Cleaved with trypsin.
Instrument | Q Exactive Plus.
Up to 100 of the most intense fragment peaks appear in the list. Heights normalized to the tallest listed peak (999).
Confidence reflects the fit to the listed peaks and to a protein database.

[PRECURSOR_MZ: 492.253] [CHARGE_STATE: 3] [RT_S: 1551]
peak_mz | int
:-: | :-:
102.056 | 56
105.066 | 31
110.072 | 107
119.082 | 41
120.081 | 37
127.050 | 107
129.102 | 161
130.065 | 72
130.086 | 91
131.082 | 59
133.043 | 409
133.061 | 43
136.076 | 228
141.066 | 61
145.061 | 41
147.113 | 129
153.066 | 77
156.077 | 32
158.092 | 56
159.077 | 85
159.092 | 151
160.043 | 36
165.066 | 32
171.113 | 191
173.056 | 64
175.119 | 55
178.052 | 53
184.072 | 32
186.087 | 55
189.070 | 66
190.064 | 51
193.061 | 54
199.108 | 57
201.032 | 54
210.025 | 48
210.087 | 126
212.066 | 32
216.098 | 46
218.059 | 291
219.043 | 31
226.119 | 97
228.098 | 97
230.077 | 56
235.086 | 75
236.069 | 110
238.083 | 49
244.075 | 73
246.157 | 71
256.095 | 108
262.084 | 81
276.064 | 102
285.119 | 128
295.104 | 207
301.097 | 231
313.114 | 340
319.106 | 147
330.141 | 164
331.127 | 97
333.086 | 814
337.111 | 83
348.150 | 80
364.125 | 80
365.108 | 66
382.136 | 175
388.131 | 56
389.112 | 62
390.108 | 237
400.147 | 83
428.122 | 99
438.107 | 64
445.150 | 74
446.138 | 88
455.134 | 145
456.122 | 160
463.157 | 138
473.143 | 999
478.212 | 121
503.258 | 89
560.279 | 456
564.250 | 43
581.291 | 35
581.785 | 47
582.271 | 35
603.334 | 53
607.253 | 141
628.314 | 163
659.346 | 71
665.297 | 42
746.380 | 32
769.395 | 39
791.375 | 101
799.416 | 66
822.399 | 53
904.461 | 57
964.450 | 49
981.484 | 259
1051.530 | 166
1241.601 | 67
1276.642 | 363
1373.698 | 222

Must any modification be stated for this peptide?
No, there is none to report.

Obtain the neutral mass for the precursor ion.
1473.737 Da. Working: subtract the proton mass 1.00728 from the m/z, then multiply by 3.

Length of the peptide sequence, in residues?
It contains 13 residues.

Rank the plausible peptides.
TPPQFLYHGTASR
Confidence: near certain, 99%

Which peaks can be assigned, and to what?
175.12 [y1 +R] | 628.31 [y6] | 791.38 [y7 +Y] | 904.46 [y8 +L] | 1051.53 [y9 +F] | 1276.64 [y11 +PQ] | 1373.70 [y12 +P] | 199.11 [b2 +TP] | 158.09 [y1-NH3] | 581.29 [y10-H2O++] | 581.79 [y10-NH3++] | 171.11 [a2] | 110.07 [H immonium] | 120.08 [F immonium] | 136.08 [Y immonium]

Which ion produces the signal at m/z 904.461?
m/z 904.461: y8, the last 8 residues (LYHGTASR), charge 1+.

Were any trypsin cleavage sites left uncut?
None were missed.